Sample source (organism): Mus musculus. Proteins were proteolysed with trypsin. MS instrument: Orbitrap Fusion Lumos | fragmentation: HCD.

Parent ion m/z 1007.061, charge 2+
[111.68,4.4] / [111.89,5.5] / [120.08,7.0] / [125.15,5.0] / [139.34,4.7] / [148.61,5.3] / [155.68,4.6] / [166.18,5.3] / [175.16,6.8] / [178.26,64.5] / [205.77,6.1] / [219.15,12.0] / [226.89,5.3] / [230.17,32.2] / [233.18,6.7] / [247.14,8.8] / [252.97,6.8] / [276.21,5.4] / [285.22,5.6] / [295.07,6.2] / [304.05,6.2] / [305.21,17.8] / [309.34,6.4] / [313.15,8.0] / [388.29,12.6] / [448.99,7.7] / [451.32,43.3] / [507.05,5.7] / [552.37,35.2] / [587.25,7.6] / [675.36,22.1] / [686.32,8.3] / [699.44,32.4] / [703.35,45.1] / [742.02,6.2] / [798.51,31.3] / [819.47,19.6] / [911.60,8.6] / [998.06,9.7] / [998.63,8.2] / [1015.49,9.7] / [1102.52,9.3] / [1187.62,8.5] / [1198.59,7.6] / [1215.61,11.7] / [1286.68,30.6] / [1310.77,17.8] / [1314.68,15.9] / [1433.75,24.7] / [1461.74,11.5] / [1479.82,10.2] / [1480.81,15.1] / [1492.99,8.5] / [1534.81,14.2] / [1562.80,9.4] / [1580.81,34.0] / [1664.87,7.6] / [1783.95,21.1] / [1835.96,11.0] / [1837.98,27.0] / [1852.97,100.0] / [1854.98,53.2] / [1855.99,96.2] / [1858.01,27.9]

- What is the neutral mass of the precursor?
  2012.107 Da, from (m/z − 1.00728) × 2.

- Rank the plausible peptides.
  VFEGNRPTNSIVFTK(+304.21)
Assignment confidence: 99%

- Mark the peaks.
  m/z 703.35: b6
m/z 451.32: y1
m/z 552.37: y2
m/z 699.44: y3
m/z 798.51: y4
m/z 1286.68: a12
m/z 675.36: a6
m/z 819.47: y12^2
m/z 305.21: cleaved tag
m/z 1310.77: y9
m/z 1314.68: b12
m/z 1534.81: a14
m/z 219.15: a2
m/z 1215.61: b11
m/z 1015.49: b9
m/z 998.06: p-H2O^2
m/z 1562.80: b14
m/z 247.14: b2
m/z 911.60: y5
m/z 1187.62: a11
m/z 686.32: b6-NH3
m/z 313.15: int. PTN
m/z 1198.59: b11-NH3
m/z 120.08: immonium F

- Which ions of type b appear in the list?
  b2, b6, b9, b11, b12 and b14.

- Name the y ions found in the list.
  y1, y2, y3, y4, y5, y9 and y12.